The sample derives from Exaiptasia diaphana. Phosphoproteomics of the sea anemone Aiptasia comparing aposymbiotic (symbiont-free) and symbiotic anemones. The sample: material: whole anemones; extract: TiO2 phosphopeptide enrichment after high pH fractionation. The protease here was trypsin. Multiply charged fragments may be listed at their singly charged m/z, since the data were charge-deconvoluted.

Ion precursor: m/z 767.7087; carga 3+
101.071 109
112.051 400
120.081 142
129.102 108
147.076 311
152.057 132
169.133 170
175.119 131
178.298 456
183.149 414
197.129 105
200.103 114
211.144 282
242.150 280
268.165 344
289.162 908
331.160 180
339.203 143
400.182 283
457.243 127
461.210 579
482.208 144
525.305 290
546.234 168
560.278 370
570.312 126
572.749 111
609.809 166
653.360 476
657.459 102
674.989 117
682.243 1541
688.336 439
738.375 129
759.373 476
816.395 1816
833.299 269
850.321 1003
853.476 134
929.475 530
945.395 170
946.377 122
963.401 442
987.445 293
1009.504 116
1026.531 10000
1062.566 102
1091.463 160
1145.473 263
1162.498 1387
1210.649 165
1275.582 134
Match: FDTDNQEIQALPLGAQVGDNR (almost certain)
Modifications: none | Chemical formula: C97H153N29O36 | Monoisotopic mass: 2300.1033 Da | Precursor mass error: +0.4 ppm | Bonds covered: 13 of 20 | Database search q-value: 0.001 | Protein match: Dystroglycan 1 (A0A913WY11) | Protein positions: 1049-1069 | Observed mass: 2300.104 Da | Stretches of unproven order: F1-E7, G18-D19
Assigned peaks:
101.071 109 (imm Q)
112.051 400 (?)
120.081 142 (imm F)
129.102 108 (?)
147.076 311 (?)
152.057 132 (?)
169.133 170 (?)
175.119 131 (y1+)
178.298 456 (?)
183.149 414 (int. LP-CO)
197.129 105 (?)
200.103 114 (int. QA)
211.144 282 (int. LP)
242.150 280 (int. IQ)
268.165 344 (int. PLG)
289.162 908 (y2+)
331.160 180 (?)
339.203 143 (int. PLGA)
400.182 283 (int. QVGD)
457.243 127 (?)
461.210 579 (y4+)
482.208 144 (?)
525.305 290 (?)
546.234 168 (?)
560.278 370 (y5+)
570.312 126 (y11++)
572.749 111 (?)
609.809 166 (?)
653.360 476 (?)
657.459 102 (?)
674.989 117 (?)
682.243 1541 (?)
688.336 439 (y6+)
738.375 129 (?)
759.373 476 (y7+)
816.395 1816 (y8+)
833.299 269 (b7-NH3+)
850.321 1003 (b7+)
853.476 134 (?)
929.475 530 (y9+)
945.395 170 (b8-H2O+)
946.377 122 (b8-NH3+)
963.401 442 (b8+)
987.445 293 (?)
1009.504 116 (y10-NH3+)
1026.531 10000 (y10+)
1062.566 102 (?)
1091.463 160 (b9+)
1145.473 263 (b10-NH3+)
1162.498 1387 (b10+)
1210.649 165 (y12+)
1275.582 134 (b11+)